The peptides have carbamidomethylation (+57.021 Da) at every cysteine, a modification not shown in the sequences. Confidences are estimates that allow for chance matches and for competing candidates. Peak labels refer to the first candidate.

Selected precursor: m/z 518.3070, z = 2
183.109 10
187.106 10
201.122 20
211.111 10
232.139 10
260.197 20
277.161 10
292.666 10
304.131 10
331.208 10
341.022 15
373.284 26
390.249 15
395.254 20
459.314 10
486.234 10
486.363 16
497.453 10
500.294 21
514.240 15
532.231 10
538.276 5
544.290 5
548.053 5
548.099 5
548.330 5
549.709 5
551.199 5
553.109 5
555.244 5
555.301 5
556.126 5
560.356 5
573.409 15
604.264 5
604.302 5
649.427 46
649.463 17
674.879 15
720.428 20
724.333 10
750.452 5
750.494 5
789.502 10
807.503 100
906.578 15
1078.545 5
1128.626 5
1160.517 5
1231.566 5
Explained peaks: 807.503 (y7), 649.427 (y5), 373.284 (y3), 260.197 (y2), 395.254 (y7-H2O++), 201.122 (a2), 486.363 (y4), 906.578 (y8), 211.111 (b2-H2O), 532.231 (b5-H2O), 789.502 (y7-H2O)
Potential peptides:
1. EVGTYLLLK [confident]
Elemental formula: C49H82N10O14 | Monoisotopic mass: 1034.6012 Da | Intensity explained: 46% | Bond coverage: 6 of 8

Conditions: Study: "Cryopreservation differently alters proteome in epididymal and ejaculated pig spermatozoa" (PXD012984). This sample is of Sus scrofa domesticus origin. Sample conditions: material: spermatozoa. Peptides were generated by digestion with trypsin. The mass spectrometer was TripleTOF 5600.